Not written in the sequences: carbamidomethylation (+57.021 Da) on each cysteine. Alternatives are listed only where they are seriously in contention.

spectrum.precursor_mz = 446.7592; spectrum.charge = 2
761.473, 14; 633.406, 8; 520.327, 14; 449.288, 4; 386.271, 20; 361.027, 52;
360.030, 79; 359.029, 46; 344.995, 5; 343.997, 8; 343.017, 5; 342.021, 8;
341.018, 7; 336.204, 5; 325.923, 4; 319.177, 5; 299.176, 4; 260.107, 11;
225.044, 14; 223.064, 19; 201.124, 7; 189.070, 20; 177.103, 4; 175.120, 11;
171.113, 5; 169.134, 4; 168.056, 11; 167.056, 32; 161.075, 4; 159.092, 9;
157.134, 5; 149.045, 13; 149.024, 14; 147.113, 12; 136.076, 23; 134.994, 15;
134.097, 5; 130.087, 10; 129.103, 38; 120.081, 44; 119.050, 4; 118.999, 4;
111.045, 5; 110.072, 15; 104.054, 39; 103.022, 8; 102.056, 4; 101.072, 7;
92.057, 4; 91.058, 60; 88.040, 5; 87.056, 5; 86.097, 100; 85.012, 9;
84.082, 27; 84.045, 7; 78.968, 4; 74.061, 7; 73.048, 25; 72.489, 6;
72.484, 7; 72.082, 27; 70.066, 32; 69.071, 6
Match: MGALALFR(me)
Conf.: 50%
Competing matches: none in contention
Labelled peaks: immonium L/I 86.097; immonium M 104.054; immonium F 120.081; a2 161.075; b2 189.070; b3 260.107; y2-NH3 319.177; y2 336.204; y3 449.288; y4 520.327; y5 633.406; y7 761.473

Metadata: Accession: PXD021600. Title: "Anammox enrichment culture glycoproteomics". Organisms in this study: Candidatus Kuenenia stuttgartensis and Candidatus Brocadia sapporoensis. Experimental condition: material: enrichment culture biomass. The enzyme used for digestion was trypsin. Acquisition details: instrument Q Exactive, fragmentation HCD.